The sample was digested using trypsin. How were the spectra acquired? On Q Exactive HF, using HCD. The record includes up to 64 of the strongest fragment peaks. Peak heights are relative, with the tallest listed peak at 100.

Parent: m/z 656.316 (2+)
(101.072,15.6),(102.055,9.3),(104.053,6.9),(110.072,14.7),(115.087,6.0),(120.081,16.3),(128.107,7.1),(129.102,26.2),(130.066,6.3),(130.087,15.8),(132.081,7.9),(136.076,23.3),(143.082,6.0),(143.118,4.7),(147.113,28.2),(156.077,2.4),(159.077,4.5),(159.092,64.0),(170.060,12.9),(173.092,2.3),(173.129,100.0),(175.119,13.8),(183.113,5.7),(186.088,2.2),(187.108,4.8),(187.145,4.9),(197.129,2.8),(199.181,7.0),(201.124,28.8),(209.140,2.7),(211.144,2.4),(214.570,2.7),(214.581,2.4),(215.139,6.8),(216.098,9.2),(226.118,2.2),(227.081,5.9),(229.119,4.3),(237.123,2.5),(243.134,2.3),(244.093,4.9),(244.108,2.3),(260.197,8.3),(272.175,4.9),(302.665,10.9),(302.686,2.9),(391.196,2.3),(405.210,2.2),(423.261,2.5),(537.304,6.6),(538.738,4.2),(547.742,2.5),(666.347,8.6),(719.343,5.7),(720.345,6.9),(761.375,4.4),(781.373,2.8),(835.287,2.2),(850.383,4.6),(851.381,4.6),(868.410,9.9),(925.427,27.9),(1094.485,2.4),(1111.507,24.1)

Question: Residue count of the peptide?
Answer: Residues: 11.

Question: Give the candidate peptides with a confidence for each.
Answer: TVWGSDENYIK
ID confidence: confident
Runners-up: nothing close

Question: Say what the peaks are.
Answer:
  102.055 immonium E
  129.102 y1-H2O
  130.087 y1-NH3
  136.076 immonium Y
  147.113 y1
  159.092 immonium W
  173.129 a2
  183.113 b2-H2O
  201.124 b2
  216.098 internal EN-CO
  244.093 internal EN
  244.108 internal WG
  260.197 y2
  391.196 internal NYI
  423.261 y3
  537.304 y4
  547.742 y9-NH3 2+
  666.347 y5
  781.373 y6
  851.381 y7-NH3
  868.410 y7
  925.427 y8
  1094.485 y9-NH3
  1111.507 y9

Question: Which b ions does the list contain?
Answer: b2.

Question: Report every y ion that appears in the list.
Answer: y1, y2, y3, y4, y5, y6, y7, y8 and y9.

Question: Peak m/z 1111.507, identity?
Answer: The peak at m/z 1111.507 is y9: the last 9 residues (WGSDENYIK), charge 1+.

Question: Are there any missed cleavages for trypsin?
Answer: No.